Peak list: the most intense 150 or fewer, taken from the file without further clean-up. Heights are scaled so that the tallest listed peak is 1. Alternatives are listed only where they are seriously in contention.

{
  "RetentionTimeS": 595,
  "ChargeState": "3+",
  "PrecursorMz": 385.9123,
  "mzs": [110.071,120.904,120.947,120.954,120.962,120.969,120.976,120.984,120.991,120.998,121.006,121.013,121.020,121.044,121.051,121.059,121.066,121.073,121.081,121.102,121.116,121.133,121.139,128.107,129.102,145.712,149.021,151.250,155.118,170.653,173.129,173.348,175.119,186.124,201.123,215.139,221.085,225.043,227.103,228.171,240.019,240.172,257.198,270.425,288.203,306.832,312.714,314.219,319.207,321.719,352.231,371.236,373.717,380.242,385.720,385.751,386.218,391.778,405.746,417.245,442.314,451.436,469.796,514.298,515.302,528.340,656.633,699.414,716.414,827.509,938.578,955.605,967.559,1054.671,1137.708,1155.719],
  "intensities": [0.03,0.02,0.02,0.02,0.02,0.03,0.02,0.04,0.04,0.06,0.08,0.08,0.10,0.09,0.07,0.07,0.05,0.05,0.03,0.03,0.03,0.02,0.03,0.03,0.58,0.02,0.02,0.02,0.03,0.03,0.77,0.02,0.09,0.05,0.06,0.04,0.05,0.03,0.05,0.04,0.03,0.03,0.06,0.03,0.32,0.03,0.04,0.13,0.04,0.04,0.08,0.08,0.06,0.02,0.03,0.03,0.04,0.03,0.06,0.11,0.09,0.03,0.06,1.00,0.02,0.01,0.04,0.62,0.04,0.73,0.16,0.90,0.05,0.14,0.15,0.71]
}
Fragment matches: 175.12 [y1]; 288.20 [y2]; 417.25 [y3]; 514.30 [y4]; 699.41 [y6]; 827.51 [y7]; 955.61 [y8]; 319.21 [y8 3+]; 1054.67 [y9]; 352.23 [y9 3+]; 201.12 [b2]; 321.72 [b6 2+]; 405.75 [y7-NH3 2+]; 938.58 [y8-NH3]; 469.80 [y8-NH3 2+]; 312.71 [b6-H2O 2+]; 173.13 [a2]; 1155.72 [parent]; 186.12 [internal KG]; 227.10 [internal PE]; 228.17 [internal VK]; 257.20 [internal KK]; 314.22 [internal KKG]; 442.31 [internal KKGK]; 515.30 [y4 M+1]
Candidates:
1) TVKKGKPELR, probability 0.99
PTMs: none
Molecular formula: C51H94N16O14
Error: +1.3 ppm
Explained intensity: 71%
Cleavages seen: 8 of 9
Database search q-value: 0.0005
Protein's organism: Homo sapiens

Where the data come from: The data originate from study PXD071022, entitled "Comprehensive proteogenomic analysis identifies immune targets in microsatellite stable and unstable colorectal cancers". organism=Homo sapiens. Sample details: material: primary tumor tissue (colon); clinical group: colorectal adenocarcinoma; extract: HLA class I peptides (W6/32 immunoprecipitation). These peptides were analyzed without prior protease digestion. Instrument used: Orbitrap Ascend.